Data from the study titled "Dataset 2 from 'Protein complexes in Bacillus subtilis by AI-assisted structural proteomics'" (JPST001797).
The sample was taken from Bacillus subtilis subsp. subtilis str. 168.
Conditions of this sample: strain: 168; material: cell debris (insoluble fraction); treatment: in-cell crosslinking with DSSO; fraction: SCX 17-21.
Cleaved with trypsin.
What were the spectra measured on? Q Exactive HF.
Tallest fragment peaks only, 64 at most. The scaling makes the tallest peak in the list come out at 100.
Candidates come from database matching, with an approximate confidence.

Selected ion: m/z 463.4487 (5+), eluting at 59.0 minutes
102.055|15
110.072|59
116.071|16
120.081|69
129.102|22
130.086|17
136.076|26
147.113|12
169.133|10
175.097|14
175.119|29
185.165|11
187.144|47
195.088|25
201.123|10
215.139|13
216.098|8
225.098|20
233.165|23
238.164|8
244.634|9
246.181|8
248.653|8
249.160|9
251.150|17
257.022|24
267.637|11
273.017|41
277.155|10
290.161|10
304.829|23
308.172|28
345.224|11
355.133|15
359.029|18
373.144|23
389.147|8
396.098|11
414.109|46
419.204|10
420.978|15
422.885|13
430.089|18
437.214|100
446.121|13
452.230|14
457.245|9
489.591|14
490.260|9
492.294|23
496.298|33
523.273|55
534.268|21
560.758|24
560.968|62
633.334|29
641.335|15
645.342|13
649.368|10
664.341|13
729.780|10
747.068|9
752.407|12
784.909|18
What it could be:
* HGIEPVITLSHFEM[+15.9949]PLHLAR | very high, 99%
PTMs: oxidation on M14 | Chemical formula: C105H165N29O28S | Monoisotopic mass: 2312.2100 Da | Matched intensity: 52% | Backbone bonds with an ion: 10 of 19 | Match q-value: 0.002 | Protein: Aryl-phospho-beta-D-glucosidase BglA (bglA, P42973) | Position in protein: 120-139 | Stretches of unproven order: H1-G2, L9-S10, H11-L16, H17-A19
Annotation: y1 +R = 175.119, y4 +HLA = 496.298, y4²⁺ = 248.653, y10³⁺ = 422.885, y12³⁺ +LS = 489.591, y13³⁺ +T = 523.273, y14³⁺ +I = 560.968, b2 +HG = 195.088, b3 +I = 308.172, b4 +E = 437.214, b5 +P = 534.268, b5²⁺ = 267.637, b6 +V = 633.334, b3-H2O = 290.161, b4-H2O = 419.204, int IT-CO = 187.144, int LS = 201.123, int IT = 215.139, int SH = 225.098, int LH = 251.150, Imm-E = 102.055, Imm-H = 110.072, Imm-F = 120.081